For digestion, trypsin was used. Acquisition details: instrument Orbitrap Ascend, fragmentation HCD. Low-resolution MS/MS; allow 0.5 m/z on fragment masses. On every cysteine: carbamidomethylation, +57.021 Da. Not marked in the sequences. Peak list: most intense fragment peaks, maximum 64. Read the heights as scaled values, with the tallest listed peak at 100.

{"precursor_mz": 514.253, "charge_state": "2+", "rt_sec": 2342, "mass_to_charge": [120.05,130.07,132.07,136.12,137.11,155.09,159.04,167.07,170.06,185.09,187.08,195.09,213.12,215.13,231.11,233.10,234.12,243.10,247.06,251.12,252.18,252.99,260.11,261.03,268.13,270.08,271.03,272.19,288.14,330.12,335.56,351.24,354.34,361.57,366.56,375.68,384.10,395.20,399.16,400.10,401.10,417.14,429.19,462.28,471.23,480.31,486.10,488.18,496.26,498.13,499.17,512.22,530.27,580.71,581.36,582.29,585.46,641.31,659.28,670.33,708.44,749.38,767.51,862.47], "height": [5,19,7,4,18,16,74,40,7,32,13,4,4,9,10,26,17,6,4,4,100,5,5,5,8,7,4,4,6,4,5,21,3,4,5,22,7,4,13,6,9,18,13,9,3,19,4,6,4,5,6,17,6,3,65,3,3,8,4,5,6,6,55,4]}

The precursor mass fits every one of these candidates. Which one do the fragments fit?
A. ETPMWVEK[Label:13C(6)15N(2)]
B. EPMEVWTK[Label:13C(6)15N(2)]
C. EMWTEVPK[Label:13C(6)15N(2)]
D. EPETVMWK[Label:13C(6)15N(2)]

C, i.e. EMWTEVPK[Label:13C(6)15N(2)]. b and y ions matched: 3 for A, 5 for B, 8 for C and 2 for D.

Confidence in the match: confident, 99%
Explained peaks: 137.11 = y1-H2O, 155.09 = y1, 159.04 = imm W, 233.10 = a2, 243.10 = b2-H2O, 252.18 = y2, 351.24 = y3, 429.19 = b3-H2O, 462.28 = y4-H2O, 480.31 = y4, 530.27 = b4-H2O, 581.36 = y5, 582.29 = y5 M+1, 659.28 = b5-H2O, 749.38 = y6-H2O, 767.51 = y6